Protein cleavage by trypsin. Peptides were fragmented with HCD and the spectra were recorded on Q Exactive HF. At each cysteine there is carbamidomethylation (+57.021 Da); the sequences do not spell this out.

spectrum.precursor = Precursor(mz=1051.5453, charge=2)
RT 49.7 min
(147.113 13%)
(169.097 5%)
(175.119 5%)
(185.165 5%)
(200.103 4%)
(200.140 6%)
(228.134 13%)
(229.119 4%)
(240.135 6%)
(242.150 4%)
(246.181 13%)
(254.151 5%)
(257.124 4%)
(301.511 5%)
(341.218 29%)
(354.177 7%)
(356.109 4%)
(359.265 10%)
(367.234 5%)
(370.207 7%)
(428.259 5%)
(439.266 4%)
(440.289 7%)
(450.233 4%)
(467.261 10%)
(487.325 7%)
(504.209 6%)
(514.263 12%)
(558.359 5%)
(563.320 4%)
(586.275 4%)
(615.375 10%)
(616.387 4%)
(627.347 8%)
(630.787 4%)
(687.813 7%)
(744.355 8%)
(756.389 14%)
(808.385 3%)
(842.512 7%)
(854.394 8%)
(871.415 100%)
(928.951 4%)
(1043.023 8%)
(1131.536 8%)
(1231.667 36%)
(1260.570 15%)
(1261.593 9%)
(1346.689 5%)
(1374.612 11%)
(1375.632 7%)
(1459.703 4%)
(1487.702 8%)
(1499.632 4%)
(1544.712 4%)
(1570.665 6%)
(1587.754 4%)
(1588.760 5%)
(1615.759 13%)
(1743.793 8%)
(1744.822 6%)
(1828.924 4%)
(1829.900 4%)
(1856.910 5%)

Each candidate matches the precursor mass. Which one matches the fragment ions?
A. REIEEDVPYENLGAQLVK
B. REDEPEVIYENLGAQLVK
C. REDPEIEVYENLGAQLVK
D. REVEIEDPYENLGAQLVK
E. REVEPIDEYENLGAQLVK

Candidate D: REVEIEDPYENLGAQLVK.

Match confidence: 99%
Fragment assignments:
mz,ion
147.113,y(1)
200.103,AQ internal
200.140,NL-CO internal
228.134,NL internal
229.119,EV internal
242.150,QL internal
246.181,y(2)
257.124,GAQ internal
341.218,QLV internal
359.265,y(3)
370.207,LGAQ internal
487.325,y(4)
504.209,PYEN internal
514.263,b(4)
558.359,y(5)
615.375,y(6)
627.347,b(5)
630.787,b(10)++
687.813,b(11)++
744.355,b(12)++
756.389,b(6)
808.385,b(14)++
842.512,y(8)
854.394,b(7)-NH3
871.415,b(7)
928.951,b(16)++
1043.023,precursor-NH3++
1131.536,b(9)
1231.667,y(11)
1260.570,b(10)
1346.689,y(12)
1374.612,b(11)
1459.703,a(12)
1487.702,b(12)
1544.712,b(13)
1587.754,a(14)
1588.760,a(14) isotope
1615.759,b(14)
1743.793,b(15)
1856.910,b(16)